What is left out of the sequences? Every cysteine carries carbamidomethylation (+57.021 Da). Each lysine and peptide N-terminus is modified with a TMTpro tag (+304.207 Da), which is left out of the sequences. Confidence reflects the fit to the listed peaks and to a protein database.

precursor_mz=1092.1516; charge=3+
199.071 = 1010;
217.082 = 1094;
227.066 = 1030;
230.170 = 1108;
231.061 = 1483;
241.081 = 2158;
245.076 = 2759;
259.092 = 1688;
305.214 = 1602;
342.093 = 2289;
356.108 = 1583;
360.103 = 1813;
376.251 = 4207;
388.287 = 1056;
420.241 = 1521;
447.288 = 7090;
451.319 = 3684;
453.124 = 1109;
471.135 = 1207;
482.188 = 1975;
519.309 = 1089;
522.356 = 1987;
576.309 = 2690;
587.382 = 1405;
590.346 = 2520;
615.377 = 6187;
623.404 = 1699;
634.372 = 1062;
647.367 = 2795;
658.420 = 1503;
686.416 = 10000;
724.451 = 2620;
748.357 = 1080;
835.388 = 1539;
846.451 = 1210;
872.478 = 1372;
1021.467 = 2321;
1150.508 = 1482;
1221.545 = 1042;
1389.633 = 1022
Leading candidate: DVAGPQS[Phospho]ESDLEESGPAAEWSGDGSGSLR
Certainty: uncertain, 55%
Could also be: DVAGPQSES[Phospho]DLEESGPAAEWSGDGSGSLR (outside chance, 30%); DVAGPQSESDLEES[Phospho]GPAAEWSGDGSGSLR (outside chance, 5%)
The doubt is over which residue is modified.
Source protein: Kinesin light chain 2 (Klc2, O88448)
Residues: 507-535
Taxon: Mus musculus
Neutral mass: 3273.433 Da
Fragment ions for the first candidate:
576.309  y6
748.357  y8
835.388  y9
1021.467  y10
1150.508  y11
1221.545  y12
1389.633  y14
420.241  b1
519.309  b2
590.346  b3
647.367  b4
872.478  b6
305.214  tag ion

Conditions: Derived from Mus musculus. The peptides come from proteins digested with trypsin. Run on Orbitrap Fusion Lumos.